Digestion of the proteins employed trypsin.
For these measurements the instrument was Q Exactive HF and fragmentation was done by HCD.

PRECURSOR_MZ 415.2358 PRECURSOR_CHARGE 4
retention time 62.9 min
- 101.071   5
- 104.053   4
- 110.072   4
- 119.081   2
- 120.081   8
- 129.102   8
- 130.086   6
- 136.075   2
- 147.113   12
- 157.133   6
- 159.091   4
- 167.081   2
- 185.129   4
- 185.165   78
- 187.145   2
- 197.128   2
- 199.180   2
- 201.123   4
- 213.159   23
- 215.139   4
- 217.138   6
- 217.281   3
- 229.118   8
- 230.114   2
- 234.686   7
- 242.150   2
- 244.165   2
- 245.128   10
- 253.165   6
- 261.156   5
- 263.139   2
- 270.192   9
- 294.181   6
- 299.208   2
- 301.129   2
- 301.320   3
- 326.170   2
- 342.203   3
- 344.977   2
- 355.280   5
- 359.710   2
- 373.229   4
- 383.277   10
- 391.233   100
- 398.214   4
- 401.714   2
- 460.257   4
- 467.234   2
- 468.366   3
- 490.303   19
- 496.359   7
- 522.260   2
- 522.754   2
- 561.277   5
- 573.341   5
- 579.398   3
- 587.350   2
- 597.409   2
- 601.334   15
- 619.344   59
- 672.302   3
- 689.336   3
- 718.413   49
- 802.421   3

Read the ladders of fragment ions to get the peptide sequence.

Neutral precursor mass: 1656.914 Da, from m/z 415.2358 at charge 4+.

y ions, from the C-terminus, starting at water plus a proton (19.018):
y1 147.113: +128.095 = K
y2 261.156: +114.043 = N
y3 398.214: +137.058 = H
y4 561.277: +163.063 = Y
y5 689.336: +128.059 = Q
y6 802.421: +113.085 = L/I
Whole peptide (MH+) minus the last y ion: 855.50 = a gap (residues unknown)

Starting from a proton (1.007), the b series reads from the N-terminus:
b2 270.192: +269.185 = a gap (could be L/I + R, in either order)
b3 383.277: +113.085 = L/I
b4 496.359: +113.082 = L/I
b5 597.409: +101.050 = T

Across the two ladders, b 597.409 to the complement of y 802.421: 259.10 = a gap (could be C + R, or M + Q, in either order)

The steps fix <269.185>LLT<259.10>LQYHNK, where a mass stands for residues that they leave open. L = Leu or Ile.

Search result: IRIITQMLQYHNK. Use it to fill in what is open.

269.185 Da is IR, whose residues add up to 269.185.
259.10 Da is QM, whose residues add up to 259.099.
Total: 1656.913 Da calculated, 1656.914 Da from the precursor.

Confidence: near certain
Assignments: 101.071 immonium Q | 104.053 immonium M | 110.072 immonium H | 129.102 y(1)-H2O | 130.086 y(1)-NH3 | 136.075 immonium Y | 147.113 y(1) | 253.165 b(2)-NH3 | 261.156 y(2) | 270.192 b(2) | 299.208 b(5)++ | 355.280 a(3) | 383.277 b(3) | 398.214 y(3) | 401.714 y(6)++ | 467.234 y(7)++ | 468.366 a(4) | 496.359 b(4) | 522.754 y(8)-NH3++ | 561.277 y(4) | 579.398 b(5)-H2O | 597.409 b(5) | 689.336 y(5) | 802.421 y(6)